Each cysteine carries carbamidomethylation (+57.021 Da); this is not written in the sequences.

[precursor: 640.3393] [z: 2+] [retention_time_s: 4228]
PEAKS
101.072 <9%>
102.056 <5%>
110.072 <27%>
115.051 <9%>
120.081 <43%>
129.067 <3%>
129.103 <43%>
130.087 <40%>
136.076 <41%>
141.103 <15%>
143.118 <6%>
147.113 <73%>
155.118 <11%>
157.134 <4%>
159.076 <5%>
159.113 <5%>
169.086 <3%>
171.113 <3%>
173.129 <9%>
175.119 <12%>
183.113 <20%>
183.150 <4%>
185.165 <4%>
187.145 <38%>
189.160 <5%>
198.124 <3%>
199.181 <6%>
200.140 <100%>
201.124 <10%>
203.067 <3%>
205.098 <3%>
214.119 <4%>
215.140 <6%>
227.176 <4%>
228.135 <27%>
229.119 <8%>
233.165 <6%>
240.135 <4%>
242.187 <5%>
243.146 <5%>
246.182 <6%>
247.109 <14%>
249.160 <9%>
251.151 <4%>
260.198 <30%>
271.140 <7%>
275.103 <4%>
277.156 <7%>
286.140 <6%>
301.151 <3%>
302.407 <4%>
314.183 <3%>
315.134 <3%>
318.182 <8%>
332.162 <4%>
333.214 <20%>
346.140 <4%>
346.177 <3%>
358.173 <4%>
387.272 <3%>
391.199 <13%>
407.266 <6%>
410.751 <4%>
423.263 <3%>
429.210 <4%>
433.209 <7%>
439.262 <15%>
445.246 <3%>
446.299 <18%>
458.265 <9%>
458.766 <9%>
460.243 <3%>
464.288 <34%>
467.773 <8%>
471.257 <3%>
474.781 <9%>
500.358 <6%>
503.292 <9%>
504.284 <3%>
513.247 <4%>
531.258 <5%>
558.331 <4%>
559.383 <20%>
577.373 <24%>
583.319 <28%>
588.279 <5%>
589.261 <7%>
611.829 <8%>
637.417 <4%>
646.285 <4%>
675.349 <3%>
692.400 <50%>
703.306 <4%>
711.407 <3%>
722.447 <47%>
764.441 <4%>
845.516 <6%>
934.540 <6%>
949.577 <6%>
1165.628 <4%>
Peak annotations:
101.072 → imm(Q)
120.081 → imm(F)
129.103 → y1-H2O
130.087 → y1-NH3
136.076 → imm(Y)
147.113 → y1
242.187 → y2-H2O
247.109 → a2
260.198 → y2
275.103 → b2
286.140 → DIG internal
318.182 → IGF internal
346.140 → b3
407.266 → y3
429.210 → AK(+114.04)D internal
433.209 → DIGF internal
458.766 → y7-H2O++
464.288 → y4
467.773 → y7++
471.257 → K(+114.04)DI internal
503.292 → y8++
577.373 → y5
588.279 → b4
692.400 → y6
703.306 → b5
934.540 → y7
Candidates, best first:
1. (-17.03)-QYAK(+114.04)DIGFIK (0.99)
Modified residues: cyclisation to pyroglutamate on the N-terminus and a diglycine remnant of ubiquitin on K4 | Intensity explained: 41% | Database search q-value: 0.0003 | Protein match: Small ribosomal subunit protein uS14 (RPS29, P62273) | Position in protein: 45-54 | Protein's organism: Homo sapiens | Neutral mass: 1278.664 Da | Residues the ladder does not order: Q1-Y2

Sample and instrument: Taxon: Homo sapiens. Lysis in SDC buffer, reduction/alkylation, trypsin/LysC digestion; basic reversed-phase fractionation into 96 fractions concatenated into pools; K-ε-GG antibody diGly enrichment; nanoLC (50 cm C18) on Q Exactive HF-X, DDA Top12 HCD for library. Recorded for this sample: strain: U2OS; material: cells; treatment: MG132 (proteasome inhibitor); dose: 10 µM; time: 4 h; medium: DMEM with 10% fetal bovine serum; extract: diGly (K-ε-GG) antibody enrichment; fraction: pool P2. Proteins were subjected to digestion with trypsin. Fragmented by HCD.